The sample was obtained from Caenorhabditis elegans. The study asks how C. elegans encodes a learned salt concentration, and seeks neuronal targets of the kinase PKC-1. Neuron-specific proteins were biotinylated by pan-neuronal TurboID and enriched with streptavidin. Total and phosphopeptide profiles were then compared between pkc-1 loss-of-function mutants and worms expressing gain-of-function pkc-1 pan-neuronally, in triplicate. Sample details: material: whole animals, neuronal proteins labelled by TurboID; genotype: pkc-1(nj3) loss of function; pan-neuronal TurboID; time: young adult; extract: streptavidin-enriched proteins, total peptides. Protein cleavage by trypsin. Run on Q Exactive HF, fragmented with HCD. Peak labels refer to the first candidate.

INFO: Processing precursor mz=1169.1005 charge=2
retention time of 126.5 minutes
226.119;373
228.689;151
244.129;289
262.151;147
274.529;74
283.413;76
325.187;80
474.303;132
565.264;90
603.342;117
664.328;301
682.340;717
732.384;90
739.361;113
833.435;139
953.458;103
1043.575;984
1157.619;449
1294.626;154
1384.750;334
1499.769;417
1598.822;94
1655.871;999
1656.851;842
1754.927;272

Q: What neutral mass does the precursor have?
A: 2336.186 Da = 2 × (m/z − 1.00728).

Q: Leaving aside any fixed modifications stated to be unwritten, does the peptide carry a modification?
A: Yes, the peptide has cyclisation to pyroglutamate on the N-terminus.

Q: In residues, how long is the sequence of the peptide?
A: A total of 21 residues.

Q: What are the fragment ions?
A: 1655.871 (y15), 1043.575 (y9), 682.340 (b6), 1157.619 (y10), 1499.769 (y13), 1384.750 (y12), 664.328 (b6-H2O), 244.129 (internal DK), 1754.927 (y16), 1294.626 (b12), 262.151 (y2), 833.435 (y7), 474.303 (y4), 603.342 (y5), 739.361 (b7), 953.458 (b9), 1598.822 (y14), 565.264 (b5-H2O), 732.384 (y6), 325.187 (internal LNP)

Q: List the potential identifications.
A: (pyro)-QDLDKVGVDNLNPLTEEVISR
Estimated confidence: high

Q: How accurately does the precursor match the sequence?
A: Computed m/z 1169.1003, giving +0.2 ppm error.

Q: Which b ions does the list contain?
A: b6, b7, b9 and b12.

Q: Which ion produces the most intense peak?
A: The ion at m/z 1655.871 is y15, corresponding to the last 15 residues (GVDNLNPLTEEVISR), charge 1+.

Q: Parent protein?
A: protein-synthesizing GTPase (eif-2gamma, Q95XR0), residues 17 to 37.